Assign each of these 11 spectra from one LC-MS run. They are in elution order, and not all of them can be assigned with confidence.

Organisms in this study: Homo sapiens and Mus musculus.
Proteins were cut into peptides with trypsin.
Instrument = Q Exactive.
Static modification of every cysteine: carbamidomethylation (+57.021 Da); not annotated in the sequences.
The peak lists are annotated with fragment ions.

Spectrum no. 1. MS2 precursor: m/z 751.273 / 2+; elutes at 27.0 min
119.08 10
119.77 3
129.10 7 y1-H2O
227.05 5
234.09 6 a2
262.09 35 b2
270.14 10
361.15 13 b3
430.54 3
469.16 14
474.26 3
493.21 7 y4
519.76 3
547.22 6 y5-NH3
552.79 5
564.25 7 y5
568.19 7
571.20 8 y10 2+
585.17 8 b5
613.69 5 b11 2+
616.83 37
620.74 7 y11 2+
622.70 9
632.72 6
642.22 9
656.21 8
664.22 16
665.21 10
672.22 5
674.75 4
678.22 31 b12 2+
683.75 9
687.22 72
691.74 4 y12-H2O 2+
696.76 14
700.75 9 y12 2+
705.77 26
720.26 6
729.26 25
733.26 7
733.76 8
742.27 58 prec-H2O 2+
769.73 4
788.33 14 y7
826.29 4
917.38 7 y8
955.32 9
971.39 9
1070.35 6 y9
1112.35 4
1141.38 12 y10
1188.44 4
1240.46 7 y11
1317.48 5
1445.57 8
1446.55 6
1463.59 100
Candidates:
* TCVADESHAGCEK plus a calcium ion in place of two protons (+37.947 Da), site not determined [0.90]
Taxon: Bos taurus

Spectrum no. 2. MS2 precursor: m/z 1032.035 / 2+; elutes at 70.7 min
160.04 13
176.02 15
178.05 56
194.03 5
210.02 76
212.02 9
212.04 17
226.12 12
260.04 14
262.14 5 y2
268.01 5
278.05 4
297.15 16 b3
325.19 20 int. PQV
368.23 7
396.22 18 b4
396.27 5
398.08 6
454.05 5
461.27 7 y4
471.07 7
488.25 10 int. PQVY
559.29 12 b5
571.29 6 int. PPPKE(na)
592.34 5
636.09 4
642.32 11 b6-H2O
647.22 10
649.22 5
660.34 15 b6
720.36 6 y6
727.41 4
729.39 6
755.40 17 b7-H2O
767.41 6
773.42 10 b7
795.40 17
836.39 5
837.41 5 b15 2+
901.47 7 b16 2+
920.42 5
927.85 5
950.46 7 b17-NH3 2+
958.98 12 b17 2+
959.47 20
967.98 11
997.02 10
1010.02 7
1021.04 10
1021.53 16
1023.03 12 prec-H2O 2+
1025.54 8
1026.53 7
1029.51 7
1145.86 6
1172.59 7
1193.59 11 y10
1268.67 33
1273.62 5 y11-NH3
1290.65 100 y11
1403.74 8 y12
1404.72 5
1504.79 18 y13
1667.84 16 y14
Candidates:
* APQVYTIPPPKEQMAKDK plus a sodium ion in place of a proton (+21.982 Da), site not determined [0.90]

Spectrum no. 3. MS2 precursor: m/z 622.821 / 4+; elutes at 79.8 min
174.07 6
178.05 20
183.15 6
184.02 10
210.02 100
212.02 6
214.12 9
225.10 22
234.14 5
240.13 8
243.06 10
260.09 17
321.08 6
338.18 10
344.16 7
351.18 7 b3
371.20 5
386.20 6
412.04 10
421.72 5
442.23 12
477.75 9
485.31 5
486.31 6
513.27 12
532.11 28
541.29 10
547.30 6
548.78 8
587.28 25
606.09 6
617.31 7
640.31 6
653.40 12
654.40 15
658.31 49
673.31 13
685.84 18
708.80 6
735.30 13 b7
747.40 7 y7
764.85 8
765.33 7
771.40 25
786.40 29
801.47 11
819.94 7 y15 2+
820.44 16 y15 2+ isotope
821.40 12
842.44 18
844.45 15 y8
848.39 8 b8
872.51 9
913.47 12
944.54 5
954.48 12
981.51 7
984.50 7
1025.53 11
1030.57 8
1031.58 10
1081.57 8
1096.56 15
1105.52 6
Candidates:
* HNVPDDGLPLQSQQLPQSGKEAK picked at isotope +2 [0.50]

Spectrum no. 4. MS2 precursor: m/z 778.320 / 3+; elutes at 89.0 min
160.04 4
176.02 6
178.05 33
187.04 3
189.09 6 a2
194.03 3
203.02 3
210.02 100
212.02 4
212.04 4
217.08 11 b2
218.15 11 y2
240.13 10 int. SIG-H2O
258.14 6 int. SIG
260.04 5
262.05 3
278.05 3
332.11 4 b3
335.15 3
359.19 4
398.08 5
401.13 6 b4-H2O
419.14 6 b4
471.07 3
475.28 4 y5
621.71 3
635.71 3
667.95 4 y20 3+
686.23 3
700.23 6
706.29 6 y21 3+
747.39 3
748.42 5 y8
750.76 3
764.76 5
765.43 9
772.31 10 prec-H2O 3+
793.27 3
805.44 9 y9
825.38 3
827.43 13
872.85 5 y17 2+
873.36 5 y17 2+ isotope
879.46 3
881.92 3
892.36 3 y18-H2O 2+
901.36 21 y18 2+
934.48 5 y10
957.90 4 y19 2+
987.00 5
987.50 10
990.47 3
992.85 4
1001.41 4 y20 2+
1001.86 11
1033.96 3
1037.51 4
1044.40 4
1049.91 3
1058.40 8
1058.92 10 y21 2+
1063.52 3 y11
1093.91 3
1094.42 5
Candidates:
* SEDSIGPEAGCEEEGSSVSGLAK + a potassium ion in place of a proton (+37.956 Da) (site open) [0.90]
Taxon: Mus musculus

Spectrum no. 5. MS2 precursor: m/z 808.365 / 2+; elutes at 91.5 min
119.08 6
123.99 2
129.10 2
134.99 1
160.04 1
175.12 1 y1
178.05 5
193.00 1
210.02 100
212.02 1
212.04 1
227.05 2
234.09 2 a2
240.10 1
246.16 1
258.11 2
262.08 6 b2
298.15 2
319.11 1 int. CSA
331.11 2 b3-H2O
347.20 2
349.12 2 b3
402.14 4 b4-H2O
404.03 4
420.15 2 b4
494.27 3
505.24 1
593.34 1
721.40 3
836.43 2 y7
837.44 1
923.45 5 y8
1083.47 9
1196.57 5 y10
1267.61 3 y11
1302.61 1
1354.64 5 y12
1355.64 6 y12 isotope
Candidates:
* TCSALCSGQVFTQ(deam)R [0.50]
* TCSALCSGQ(deam)VFTQR [0.45]
Taxon: Homo sapiens

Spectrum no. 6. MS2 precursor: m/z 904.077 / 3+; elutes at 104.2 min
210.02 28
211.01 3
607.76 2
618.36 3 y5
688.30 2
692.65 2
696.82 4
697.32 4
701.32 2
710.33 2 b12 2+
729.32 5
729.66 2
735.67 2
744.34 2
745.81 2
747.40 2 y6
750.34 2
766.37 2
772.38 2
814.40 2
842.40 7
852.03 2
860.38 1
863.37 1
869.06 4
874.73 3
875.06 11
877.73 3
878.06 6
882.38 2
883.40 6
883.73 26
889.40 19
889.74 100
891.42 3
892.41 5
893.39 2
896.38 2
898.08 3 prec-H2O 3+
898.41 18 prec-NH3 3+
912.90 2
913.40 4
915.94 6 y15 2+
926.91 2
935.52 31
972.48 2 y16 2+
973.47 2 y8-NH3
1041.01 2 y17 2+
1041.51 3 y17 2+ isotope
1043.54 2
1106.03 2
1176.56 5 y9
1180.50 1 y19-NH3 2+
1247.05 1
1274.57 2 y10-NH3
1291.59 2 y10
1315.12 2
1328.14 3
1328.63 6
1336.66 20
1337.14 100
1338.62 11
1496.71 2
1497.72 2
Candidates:
* LGYEEHIPGQTRDWNEELQTTR + a calcium ion in place of two protons (+37.947 Da) (site open) [0.40]

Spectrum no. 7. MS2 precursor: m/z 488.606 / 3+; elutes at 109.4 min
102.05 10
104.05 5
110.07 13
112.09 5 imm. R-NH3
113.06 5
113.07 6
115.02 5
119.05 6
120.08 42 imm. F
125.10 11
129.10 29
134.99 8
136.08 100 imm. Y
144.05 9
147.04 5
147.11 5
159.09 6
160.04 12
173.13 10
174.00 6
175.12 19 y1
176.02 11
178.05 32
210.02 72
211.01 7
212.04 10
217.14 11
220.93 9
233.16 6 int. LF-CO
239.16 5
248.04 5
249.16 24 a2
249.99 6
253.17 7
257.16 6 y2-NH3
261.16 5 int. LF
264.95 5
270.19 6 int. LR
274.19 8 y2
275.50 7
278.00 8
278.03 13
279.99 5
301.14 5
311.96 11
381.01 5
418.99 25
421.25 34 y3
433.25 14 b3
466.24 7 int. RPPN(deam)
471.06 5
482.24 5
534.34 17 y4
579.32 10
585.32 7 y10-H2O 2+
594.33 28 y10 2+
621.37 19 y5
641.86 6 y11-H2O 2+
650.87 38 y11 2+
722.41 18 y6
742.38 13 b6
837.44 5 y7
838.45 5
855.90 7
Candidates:
* YLRPPN(deam)TSLFVR [0.98]
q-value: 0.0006; Order not shown by the fragments: none

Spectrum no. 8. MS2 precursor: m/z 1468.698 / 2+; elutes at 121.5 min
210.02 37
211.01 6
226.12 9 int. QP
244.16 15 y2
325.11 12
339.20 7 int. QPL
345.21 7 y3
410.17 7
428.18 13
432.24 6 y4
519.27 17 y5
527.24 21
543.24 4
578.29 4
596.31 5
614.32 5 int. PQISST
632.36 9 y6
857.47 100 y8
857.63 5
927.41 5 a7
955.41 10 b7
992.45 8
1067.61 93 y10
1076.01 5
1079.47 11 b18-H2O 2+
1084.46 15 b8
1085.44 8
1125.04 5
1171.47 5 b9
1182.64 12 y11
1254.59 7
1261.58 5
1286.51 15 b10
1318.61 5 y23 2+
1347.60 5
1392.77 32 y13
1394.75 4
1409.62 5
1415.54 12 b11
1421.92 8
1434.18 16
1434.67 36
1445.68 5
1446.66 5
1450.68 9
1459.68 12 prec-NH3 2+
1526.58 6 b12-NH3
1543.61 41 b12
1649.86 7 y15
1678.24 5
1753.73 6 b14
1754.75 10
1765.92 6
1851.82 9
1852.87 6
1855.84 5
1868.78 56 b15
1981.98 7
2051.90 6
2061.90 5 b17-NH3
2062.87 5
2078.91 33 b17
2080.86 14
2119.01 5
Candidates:
* WLETCQHESDEQPLDPIPQISSTPK picked at isotope +1 [0.99]
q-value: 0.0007; Taxon: Homo sapiens; Order not shown by the fragments: W1-L2, E3-H7, P13-L14, P16-I17, P18-Q19, P24-K25

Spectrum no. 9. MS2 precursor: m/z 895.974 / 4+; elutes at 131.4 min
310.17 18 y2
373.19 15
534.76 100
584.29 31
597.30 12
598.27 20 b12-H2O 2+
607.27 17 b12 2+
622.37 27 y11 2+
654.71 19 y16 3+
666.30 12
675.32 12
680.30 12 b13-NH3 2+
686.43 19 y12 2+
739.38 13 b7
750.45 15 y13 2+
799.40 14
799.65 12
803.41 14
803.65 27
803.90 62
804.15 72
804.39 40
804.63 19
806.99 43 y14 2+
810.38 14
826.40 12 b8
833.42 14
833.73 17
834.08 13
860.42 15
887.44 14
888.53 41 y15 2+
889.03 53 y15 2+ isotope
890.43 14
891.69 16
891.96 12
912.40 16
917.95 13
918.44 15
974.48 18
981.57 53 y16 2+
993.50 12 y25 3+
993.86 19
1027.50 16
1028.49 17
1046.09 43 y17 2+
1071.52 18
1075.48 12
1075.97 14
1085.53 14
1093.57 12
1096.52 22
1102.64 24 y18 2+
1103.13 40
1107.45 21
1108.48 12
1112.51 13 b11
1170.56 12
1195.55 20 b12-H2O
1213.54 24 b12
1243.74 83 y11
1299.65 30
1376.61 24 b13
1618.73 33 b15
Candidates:
* SSQSIVHSN(deam)GNTYLEWYLQKPGQSPKLLIYK picked at isotope +1 [0.70]
* SSQSIVHSNGN(deam)TYLEWYLQKPGQSPKLLIYK picked at isotope +1 [0.20]

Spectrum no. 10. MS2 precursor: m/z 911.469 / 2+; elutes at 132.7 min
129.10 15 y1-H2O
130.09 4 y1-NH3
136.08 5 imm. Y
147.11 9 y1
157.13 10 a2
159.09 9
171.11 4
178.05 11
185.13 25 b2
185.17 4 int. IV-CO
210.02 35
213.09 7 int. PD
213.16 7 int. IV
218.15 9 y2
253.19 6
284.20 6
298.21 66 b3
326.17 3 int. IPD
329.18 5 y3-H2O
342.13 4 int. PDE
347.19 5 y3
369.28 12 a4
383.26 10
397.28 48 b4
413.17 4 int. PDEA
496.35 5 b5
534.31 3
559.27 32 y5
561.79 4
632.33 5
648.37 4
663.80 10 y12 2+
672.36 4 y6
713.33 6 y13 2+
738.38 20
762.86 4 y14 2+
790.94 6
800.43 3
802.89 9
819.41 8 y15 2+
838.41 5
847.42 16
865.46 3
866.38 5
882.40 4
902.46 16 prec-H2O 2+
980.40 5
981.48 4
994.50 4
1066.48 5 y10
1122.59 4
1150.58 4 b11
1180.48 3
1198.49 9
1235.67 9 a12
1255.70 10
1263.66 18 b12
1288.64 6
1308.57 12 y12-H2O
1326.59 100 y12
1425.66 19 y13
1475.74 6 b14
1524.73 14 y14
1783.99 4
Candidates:
* ALIVVPYAEGVIPDEAK plus a calcium ion in place of two protons (+37.947 Da), site not determined [0.90]
Taxon: Homo sapiens

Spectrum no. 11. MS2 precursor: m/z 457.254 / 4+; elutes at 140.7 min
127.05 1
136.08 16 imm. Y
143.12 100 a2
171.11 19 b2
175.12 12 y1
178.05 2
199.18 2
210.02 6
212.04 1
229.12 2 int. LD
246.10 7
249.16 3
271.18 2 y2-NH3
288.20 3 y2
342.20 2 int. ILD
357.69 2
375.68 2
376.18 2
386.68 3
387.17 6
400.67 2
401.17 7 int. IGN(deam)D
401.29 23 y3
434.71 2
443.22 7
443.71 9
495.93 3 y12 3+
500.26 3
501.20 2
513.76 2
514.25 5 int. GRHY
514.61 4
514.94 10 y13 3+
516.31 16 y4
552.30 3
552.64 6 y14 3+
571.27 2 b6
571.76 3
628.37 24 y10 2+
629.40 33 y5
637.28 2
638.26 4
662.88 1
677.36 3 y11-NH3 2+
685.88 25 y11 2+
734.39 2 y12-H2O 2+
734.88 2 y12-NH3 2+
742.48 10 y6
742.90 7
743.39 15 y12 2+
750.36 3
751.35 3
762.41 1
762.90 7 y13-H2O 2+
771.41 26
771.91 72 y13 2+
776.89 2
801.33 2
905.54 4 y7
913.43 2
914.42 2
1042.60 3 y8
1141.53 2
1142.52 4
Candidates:
* GIIGN(deam)DGRHYILDLLR [0.75]